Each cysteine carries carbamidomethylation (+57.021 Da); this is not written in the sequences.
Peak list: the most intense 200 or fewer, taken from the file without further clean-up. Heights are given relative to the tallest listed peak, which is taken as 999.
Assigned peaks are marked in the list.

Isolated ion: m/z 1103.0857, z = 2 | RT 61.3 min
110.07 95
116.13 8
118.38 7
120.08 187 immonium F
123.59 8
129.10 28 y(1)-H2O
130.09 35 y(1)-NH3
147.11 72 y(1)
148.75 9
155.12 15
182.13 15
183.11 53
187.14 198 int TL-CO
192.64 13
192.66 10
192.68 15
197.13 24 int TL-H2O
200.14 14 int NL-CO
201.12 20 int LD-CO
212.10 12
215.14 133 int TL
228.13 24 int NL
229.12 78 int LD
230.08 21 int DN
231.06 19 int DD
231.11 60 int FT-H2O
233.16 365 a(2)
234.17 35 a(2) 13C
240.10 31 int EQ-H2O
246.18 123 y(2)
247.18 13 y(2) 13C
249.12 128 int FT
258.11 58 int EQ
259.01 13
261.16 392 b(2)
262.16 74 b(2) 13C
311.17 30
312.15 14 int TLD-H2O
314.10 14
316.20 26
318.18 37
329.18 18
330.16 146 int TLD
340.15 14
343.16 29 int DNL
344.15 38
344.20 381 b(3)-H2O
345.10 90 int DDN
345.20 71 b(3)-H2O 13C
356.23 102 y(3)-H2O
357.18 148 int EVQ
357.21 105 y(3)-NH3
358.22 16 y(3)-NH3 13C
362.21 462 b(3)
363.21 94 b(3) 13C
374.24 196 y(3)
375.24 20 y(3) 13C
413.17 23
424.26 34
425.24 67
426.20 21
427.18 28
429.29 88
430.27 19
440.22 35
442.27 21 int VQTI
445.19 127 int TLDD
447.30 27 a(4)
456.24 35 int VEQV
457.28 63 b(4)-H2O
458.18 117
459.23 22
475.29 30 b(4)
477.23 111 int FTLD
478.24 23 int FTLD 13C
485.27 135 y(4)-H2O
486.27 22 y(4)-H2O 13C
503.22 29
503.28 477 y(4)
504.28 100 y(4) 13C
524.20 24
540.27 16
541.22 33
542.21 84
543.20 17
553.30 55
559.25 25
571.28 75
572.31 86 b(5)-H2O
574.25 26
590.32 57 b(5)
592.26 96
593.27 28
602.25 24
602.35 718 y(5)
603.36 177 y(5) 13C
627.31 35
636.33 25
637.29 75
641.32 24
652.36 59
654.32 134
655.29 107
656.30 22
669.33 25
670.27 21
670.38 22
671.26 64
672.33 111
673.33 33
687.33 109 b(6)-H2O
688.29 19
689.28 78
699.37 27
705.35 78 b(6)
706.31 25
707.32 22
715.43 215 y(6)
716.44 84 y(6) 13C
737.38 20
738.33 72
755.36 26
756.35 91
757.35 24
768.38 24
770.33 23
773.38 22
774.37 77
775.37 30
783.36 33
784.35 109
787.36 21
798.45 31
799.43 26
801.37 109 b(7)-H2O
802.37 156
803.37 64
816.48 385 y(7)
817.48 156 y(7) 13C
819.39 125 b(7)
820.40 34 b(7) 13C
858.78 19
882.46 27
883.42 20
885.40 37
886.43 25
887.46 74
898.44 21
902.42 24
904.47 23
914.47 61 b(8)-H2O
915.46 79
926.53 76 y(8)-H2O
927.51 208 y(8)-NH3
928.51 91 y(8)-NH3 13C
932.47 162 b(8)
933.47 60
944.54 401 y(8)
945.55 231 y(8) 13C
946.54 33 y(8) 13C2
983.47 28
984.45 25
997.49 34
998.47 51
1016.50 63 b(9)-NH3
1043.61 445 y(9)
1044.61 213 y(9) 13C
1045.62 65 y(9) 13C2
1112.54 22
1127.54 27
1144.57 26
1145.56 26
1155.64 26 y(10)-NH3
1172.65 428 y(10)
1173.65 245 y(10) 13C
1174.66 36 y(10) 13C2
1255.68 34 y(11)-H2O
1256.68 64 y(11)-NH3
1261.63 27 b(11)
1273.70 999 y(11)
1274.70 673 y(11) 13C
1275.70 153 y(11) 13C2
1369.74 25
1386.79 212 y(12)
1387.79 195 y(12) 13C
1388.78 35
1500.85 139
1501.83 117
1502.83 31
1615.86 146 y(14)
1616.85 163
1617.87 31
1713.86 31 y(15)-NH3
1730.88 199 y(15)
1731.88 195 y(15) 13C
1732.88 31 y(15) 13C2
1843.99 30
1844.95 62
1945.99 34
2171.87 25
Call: IFTLDDNLTEVQTIVEQVK
Assignment confidence: 99%
Molecular formula: C98H161N23O34
Precursor mass error: -0.4 ppm
Cleavages seen: 17 of 18

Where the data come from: Sample origin: Homo sapiens. Ion dissociation was performed by HCD.